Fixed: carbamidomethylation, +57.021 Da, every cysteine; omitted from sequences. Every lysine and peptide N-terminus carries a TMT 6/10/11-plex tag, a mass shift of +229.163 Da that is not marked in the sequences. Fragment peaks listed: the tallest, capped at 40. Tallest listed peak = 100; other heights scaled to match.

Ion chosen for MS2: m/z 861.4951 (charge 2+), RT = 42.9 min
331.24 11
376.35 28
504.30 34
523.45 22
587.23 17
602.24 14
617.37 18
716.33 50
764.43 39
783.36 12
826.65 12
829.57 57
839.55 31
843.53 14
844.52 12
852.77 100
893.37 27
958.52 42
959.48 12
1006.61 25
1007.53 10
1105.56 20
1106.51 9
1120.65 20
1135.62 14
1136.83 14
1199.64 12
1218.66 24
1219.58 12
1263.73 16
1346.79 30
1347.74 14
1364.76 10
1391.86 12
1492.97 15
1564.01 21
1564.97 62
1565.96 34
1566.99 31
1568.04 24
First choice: TQQEIEFLQK - confident
Calculated mass: 1720.9765 Da; Bonds covered: 9 of 9; From protein: Arf-GAP domain and FG repeat-containing protein 1 (AGFG1, P52594); Location: 74-83; Measured neutral mass: 1720.976 Da; Peptide ends: one end was not made by the enzyme
Marked peaks:
331.24 11 b1+
376.35 28 y1+
504.30 34 y2+
523.45 22 unknown
587.23 17 b3+
602.24 14 unknown
617.37 18 y3+
716.33 50 b4+
764.43 39 y4+
783.36 12 unknown
826.65 12 unknown
829.57 57 b5+
839.55 31 unknown
843.53 14 unknown
844.52 12 unknown
852.77 100 parent-H2O++
893.37 27 y5+
958.52 42 b6+
959.48 12 b6+ 13C
1006.61 25 y6+
1007.53 10 y6+ 13C
1105.56 20 b7+
1106.51 9 b7+ 13C
1120.65 20 unknown
1135.62 14 y7+
1136.83 14 unknown
1199.64 12 unknown
1218.66 24 b8+
1219.58 12 b8+ 13C
1263.73 16 y8+
1346.79 30 b9+
1347.74 14 b9+ 13C
1364.76 10 unknown
1391.86 12 y9+
1492.97 15 unknown
1564.01 21 unknown
1564.97 62 unknown
1565.96 34 unknown
1566.99 31 unknown
1568.04 24 unknown

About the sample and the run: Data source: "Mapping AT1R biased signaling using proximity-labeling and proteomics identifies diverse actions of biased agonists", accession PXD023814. organism=Homo sapiens. Recorded for this sample: material: cells (streptavidin-enriched proximity-labeled proteins); genotype: doxycycline-inducible AT1R-APEX overexpression; extract: biotin-streptavidin enrichment; method: TMT multiplexed labeling, Orbitrap. The proteins had been digested by trypsin. For these spectra the fragmentation method was CID. Fragment m/z values are accurate only to about 0.5.